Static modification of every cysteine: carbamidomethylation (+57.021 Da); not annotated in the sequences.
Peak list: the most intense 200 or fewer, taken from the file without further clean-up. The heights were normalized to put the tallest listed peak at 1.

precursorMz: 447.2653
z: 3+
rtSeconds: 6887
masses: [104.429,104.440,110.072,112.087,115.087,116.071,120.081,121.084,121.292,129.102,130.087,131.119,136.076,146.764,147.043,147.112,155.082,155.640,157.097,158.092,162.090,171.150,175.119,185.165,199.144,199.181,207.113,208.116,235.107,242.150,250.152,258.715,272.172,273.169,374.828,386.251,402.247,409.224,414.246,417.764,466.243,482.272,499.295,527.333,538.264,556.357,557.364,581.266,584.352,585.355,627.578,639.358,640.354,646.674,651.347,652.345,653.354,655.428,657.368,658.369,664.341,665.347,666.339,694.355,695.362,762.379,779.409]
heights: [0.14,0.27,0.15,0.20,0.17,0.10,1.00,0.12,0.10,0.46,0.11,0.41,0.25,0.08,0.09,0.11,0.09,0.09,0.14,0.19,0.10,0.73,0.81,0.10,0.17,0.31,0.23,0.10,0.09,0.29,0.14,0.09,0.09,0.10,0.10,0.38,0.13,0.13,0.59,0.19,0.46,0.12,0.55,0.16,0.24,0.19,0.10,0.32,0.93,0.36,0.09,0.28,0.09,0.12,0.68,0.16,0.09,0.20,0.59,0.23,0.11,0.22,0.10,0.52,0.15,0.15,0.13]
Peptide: RGSLLGVGTPNLR
Match confidence: 99%
PTMs: none | Formula: C57H102N20O17 | Calculated mass: 1338.7732 Da | Intensity explained: 37% | Bonds covered: 7 of 12 | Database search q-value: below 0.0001 | Residues the ladder does not order: R1-L4, G8-T9, N11-L12
Peak assignments: b6+ 584.352; y1+ 175.119; y6+ 657.368; b4+ 414.246; y4+ 499.295; a4+ 386.251; b6+ isotope 585.355; y6-H2O+ 639.358; y6+ isotope 658.369; Imm-R-NH3 112.087; y1-NH3+ 158.092; a6+ 556.357; b5+ 527.333; y4++ 250.152; y3+ 402.247; y4-NH3+ 482.272; a3+ 273.169; a6+ isotope 557.364

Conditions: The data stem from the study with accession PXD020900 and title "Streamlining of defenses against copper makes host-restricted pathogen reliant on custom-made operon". The sample material stems from Bordetella bronchiseptica. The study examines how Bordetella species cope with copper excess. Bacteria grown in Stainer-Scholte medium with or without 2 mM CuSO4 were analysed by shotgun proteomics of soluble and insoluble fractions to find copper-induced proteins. Sample details: material: cells; medium: Stainer-Scholte medium. The sample was digested using trypsin. The peptides were measured on Q Exactive.